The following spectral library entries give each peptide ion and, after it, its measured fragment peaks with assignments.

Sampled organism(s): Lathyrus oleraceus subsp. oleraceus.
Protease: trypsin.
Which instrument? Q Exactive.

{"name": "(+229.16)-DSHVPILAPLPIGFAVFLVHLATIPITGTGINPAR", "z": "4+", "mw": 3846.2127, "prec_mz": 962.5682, "data": [[110.072, 0.126, "imm(H)"], [120.081, 0.132, "imm(F)"], [169.097, 0.037, "AP internal"], [169.133, 0.030], [175.119, 0.061, "y1"], [183.149, 0.484, "PI-CO internal"], [211.144, 0.265, "PI internal"], [226.119, 0.033], [230.170, 0.123, "cleaved tag"], [233.165, 0.028], [253.248, 0.136], [255.253, 0.124], [257.261, 0.111], [259.270, 0.100], [268.166, 0.064, "PIG internal"], [276.133, 0.032, "GFA internal"], [282.181, 0.046, "LAP internal"], [285.147, 0.159, "b3 2+"], [320.685, 0.035], [324.229, 0.113, "PIL internal"], [345.197, 0.049, "b1"], [350.218, 0.036, "LVH internal"], [376.276, 0.044], [387.239, 0.056], [395.266, 0.038, "PILA internal"], [415.235, 0.041, "PIGF internal"], [432.229, 0.070, "b2"], [458.277, 0.032], [486.270, 0.033, "PIGFA internal"], [496.293, 0.087, "b7 2+"], [531.811, 0.059, "b8 2+"], [541.292, 0.271, "a3"], [557.347, 0.036], [561.859, 0.029], [569.289, 0.612, "b3"], [585.341, 0.126, "PIGFAV internal"], [607.358, 0.029], [618.354, 0.028], [635.357, 0.031], [640.362, 0.138, "a4"], [668.356, 1.000, "b4"], [671.393, 0.037], [728.410, 0.036, "y7"], [732.407, 0.041], [743.431, 0.041], [765.407, 0.258, "b5"], [785.429, 0.045, "y8"], [845.488, 0.053], [850.498, 0.145, "a6"], [878.497, 0.301, "b6"], [886.473, 0.042, "y9"], [898.536, 0.029], [916.437, 0.028], [1066.685, 0.029], [1096.609, 0.433, "y11"], [1293.752, 0.031], [1310.735, 0.070, "y13"], [1381.785, 0.157, "y14"], [1383.779, 0.048], [1483.448, 0.037], [1494.862, 0.127, "y15"], [1631.930, 0.192, "y16"], [1861.098, 0.038], [3607.390, 0.059]]}
Confidence: 0.90

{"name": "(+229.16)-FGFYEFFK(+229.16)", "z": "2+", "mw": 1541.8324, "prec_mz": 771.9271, "data": [[110.071, 0.111], [120.081, 0.143, "imm(F)"], [136.076, 0.086, "imm(Y)"], [169.134, 0.017], [173.150, 0.051], [175.119, 0.033], [183.149, 0.020], [186.153, 0.083], [188.160, 0.031], [197.129, 0.020], [201.123, 0.015], [211.144, 0.014], [212.103, 0.020], [222.157, 0.018], [230.170, 0.661, "cleaved tag"], [248.181, 0.135], [253.249, 1.000], [255.251, 0.792], [257.260, 0.472], [259.267, 0.335], [283.140, 0.018], [293.113, 0.031], [301.243, 0.019], [309.244, 0.020], [317.176, 0.039], [329.239, 0.019], [343.255, 0.019], [349.244, 0.068, "a1"], [351.311, 0.017], [368.228, 0.015], [376.275, 0.150, "y1"], [377.237, 0.096, "b1"], [406.264, 0.014, "a2"], [411.734, 0.015], [414.292, 0.016], [434.260, 0.081, "b2"], [473.327, 0.027], [489.363, 0.021], [492.266, 0.017], [495.216, 0.014], [523.344, 0.055, "y2"], [553.334, 0.099, "a3"], [557.353, 0.018], [559.332, 0.015], [581.329, 0.117, "b3"], [599.248, 0.014], [630.067, 0.017], [636.395, 0.019], [670.415, 0.070, "y3"], [693.343, 0.032], [716.395, 0.031, "a4"], [744.394, 0.064, "b4"], [747.709, 0.015], [756.438, 0.029], [799.457, 0.022, "y4"], [845.443, 0.047, "a5"], [873.433, 0.096, "b5"], [905.498, 0.018], [962.519, 0.027, "y5"], [992.506, 0.051, "a6"], [1020.503, 0.042, "b6"], [1052.844, 0.022], [1202.007, 0.026], [1388.721, 0.063]]}
Confidence: 0.99

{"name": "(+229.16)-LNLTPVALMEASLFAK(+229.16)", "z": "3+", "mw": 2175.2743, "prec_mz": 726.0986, "data": [[120.081, 0.058, "imm(F)"], [169.134, 0.112, "PV-CO internal"], [175.119, 0.070], [183.077, 0.051], [183.149, 0.061], [187.108, 0.026], [197.128, 0.103, "PV internal"], [211.144, 0.042], [212.067, 0.029], [217.137, 0.035], [228.134, 0.048, "NL internal"], [229.093, 0.064], [230.170, 0.274, "cleaved tag"], [233.095, 0.035, "ME-CO internal"], [252.098, 0.036], [253.248, 0.341], [255.253, 0.317], [257.259, 0.213], [259.266, 0.124], [261.091, 0.103, "ME internal"], [268.166, 0.175, "PVA internal"], [270.109, 0.029], [286.151, 0.025], [315.259, 0.060, "a1"], [324.155, 0.044], [326.171, 0.173], [342.177, 0.027], [343.254, 0.146, "b1"], [376.276, 0.311, "y1"], [397.245, 0.038], [414.291, 0.056], [425.240, 0.055], [447.313, 0.434, "y2"], [457.297, 0.174, "b2"], [471.313, 0.056], [489.256, 0.029], [530.306, 0.041], [542.387, 0.063, "a3"], [570.382, 0.209, "b3"], [572.361, 0.058], [594.381, 0.527, "y3"], [627.398, 0.084], [641.382, 0.034], [643.433, 0.061, "a4"], [653.419, 0.456, "b4-H2O"], [659.392, 0.079], [671.429, 0.921, "b4"], [677.376, 0.024], [707.466, 0.089, "y4"], [718.430, 0.028], [728.412, 0.109], [746.424, 0.118], [750.472, 0.296, "b5-H2O"], [768.481, 0.140, "b5"], [794.497, 0.099, "y5"], [839.558, 0.047, "a6"], [845.493, 0.090], [865.531, 0.062, "y6"], [867.551, 0.566, "b6"], [910.592, 0.081, "a7"], [920.493, 0.035], [938.587, 1.000, "b7"], [994.578, 0.025, "y7"], [1051.672, 0.309, "b8"]]}
Confidence: 0.99

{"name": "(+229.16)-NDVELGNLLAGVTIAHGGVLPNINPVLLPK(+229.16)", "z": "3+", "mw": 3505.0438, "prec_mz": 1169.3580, "data": [[110.072, 0.199, "imm(H)"], [169.134, 0.047, "PV-CO internal"], [195.088, 0.049, "HG internal"], [197.129, 0.102, "PV internal"], [209.103, 0.050, "AH internal"], [212.103, 0.142, "PN internal"], [228.135, 0.040, "NL internal"], [230.170, 0.277, "cleaved tag"], [240.134, 0.033, "GVT-H2O internal"], [252.109, 0.044, "HGG internal"], [253.248, 0.390], [255.254, 0.364], [257.262, 0.186], [258.146, 0.032, "GVT internal"], [259.267, 0.147], [285.156, 0.035, "LGN internal"], [310.213, 0.063, "VLP internal"], [311.172, 0.067, "NPV internal"], [323.147, 0.035, "AHGG internal"], [325.187, 0.061, "LPN internal"], [344.213, 0.039, "b1"], [351.178, 0.072, "HGGV internal"], [353.217, 0.033], [376.276, 0.183, "y1"], [379.234, 0.031], [424.256, 0.059, "VLPN internal"], [439.230, 0.134, "PNIN internal"], [459.241, 0.340, "b2"], [464.262, 0.033], [473.329, 1.000, "y2"], [535.300, 0.058], [558.308, 0.118, "b3"], [586.411, 0.170, "y3"], [634.859, 0.035], [635.355, 0.065, "PNINPV internal"], [636.349, 0.070], [659.356, 0.031, "a4"], [663.367, 0.074], [687.351, 0.442, "b4"], [699.497, 0.083, "y4"], [703.416, 0.036], [800.434, 0.170, "b5"], [857.456, 0.106, "b6"], [895.617, 0.088, "y6"], [905.529, 0.034], [926.746, 0.035], [943.504, 0.062, "a7"], [953.029, 0.054], [955.483, 0.032], [971.502, 0.396, "b7"], [981.034, 0.043, "b18 2+"], [981.541, 0.111], [1009.656, 0.039, "y7"], [1031.071, 0.071], [1031.586, 0.036], [1084.587, 0.686, "b8"], [1197.668, 0.311, "b9"], [1268.708, 0.117, "b10"], [1507.842, 0.048, "b13-H2O"], [1599.599, 0.038], [2168.822, 0.047], [2173.218, 0.093, "b20"], [2492.615, 0.057], [3257.305, 0.062]]}
Confidence: 0.99

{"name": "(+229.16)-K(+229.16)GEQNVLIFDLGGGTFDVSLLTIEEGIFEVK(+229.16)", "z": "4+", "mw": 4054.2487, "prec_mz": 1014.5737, "data": [[120.081, 0.170, "imm(F)"], [173.128, 0.025], [187.107, 0.027, "VS internal"], [187.144, 0.042, "LT-CO internal"], [197.128, 0.031, "LT-H2O internal"], [215.139, 0.034, "LT internal"], [230.170, 0.117, "cleaved tag"], [241.081, 0.031], [253.248, 0.191], [255.256, 0.178], [257.262, 0.107], [259.269, 0.076], [263.103, 0.059, "FD internal"], [272.172, 0.030], [365.217, 0.036], [376.276, 0.312, "y1"], [475.345, 0.120, "y2"], [483.267, 0.132], [517.204, 0.037], [531.261, 0.081], [557.349, 0.051], [604.388, 0.106, "y3"], [631.327, 0.026], [644.343, 0.061], [656.923, 0.030], [751.454, 0.192, "y4"], [757.429, 0.048], [780.446, 0.037], [828.467, 0.085], [864.542, 0.031, "y5"], [864.615, 0.029], [871.453, 0.029], [916.030, 0.033], [921.561, 0.080, "y6"], [994.559, 0.029, "b15 2+"], [1086.667, 0.085, "a6"], [1114.657, 0.413, "b6"], [1126.115, 0.038], [1176.845, 0.036], [1179.650, 0.053, "y8"], [1227.745, 1.000, "b7"], [1340.826, 0.614, "b8"], [1352.975, 0.035], [1469.406, 0.034], [1487.897, 0.110, "b9"], [1602.925, 0.896, "b10"], [1666.890, 0.035], [1694.644, 0.045], [1716.012, 0.229, "b11"], [1749.977, 0.034], [1773.034, 0.131, "b12"], [1970.115, 0.120, "b15-H2O"], [1998.859, 0.039], [2011.427, 0.037], [2089.207, 0.068], [2213.178, 0.041], [2232.210, 0.084, "b17-H2O"], [2243.111, 0.042], [2646.920, 0.066], [2796.481, 0.045], [2797.673, 0.047], [2827.647, 0.060], [3281.380, 0.054], [3282.007, 0.068]]}
Confidence: 0.99

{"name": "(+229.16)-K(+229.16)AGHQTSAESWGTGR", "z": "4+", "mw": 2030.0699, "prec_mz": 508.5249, "data": [[110.072, 0.122, "imm(H)"], [112.087, 0.026, "imm(R-NH3)"], [158.092, 0.090, "y1-NH3"], [159.076, 0.064, "SA internal"], [159.092, 0.327, "imm(W)"], [167.082, 0.033], [170.060, 0.041], [171.076, 0.038], [173.092, 0.030], [175.119, 0.089, "y1"], [187.087, 0.027], [215.114, 0.059, "y2-NH3"], [230.170, 0.090, "cleaved tag"], [232.140, 0.039, "y2"], [246.123, 0.053], [253.248, 0.423], [255.252, 0.234], [257.259, 0.098], [259.268, 0.069], [263.154, 0.058], [280.135, 0.034, "y5-NH3 2+"], [294.217, 0.033, "b1 2+"], [315.739, 0.038], [316.162, 0.026, "y3-NH3"], [318.208, 0.031], [333.188, 0.038, "y3"], [355.172, 0.039], [361.222, 0.043, "b6 3+"], [373.184, 0.052, "y4-NH3"], [378.226, 0.067], [390.209, 0.337, "y4"], [412.278, 0.053], [426.276, 0.046], [562.831, 0.029], [576.289, 0.146, "y5"], [611.357, 0.034, "b8-H2O 2+"], [620.366, 0.027, "b8 2+"], [658.467, 0.087, "b2"], [663.320, 0.229, "y6"], [669.432, 0.054], [687.491, 0.048, "a3"], [698.427, 0.028], [715.487, 0.391, "b3"], [774.351, 0.036, "y7-H2O"], [792.363, 0.078, "y7"], [808.555, 0.101], [824.550, 1.000, "a4"], [852.548, 0.970, "b4"], [863.398, 0.031, "y8"], [869.570, 0.403], [950.427, 0.028, "y9"], [952.609, 0.089, "a5"], [980.603, 0.404, "b5"], [1036.632, 0.084], [1063.642, 0.218, "b6-H2O"], [1081.650, 0.111, "b6"], [1121.730, 0.033], [1122.677, 0.049], [1140.689, 0.037, "a7"], [1150.674, 0.172, "b7-H2O"], [1168.685, 0.087, "b7"], [1368.758, 0.061, "b9"], [1694.539, 0.025], [2025.674, 0.026]]}
Confidence: 0.99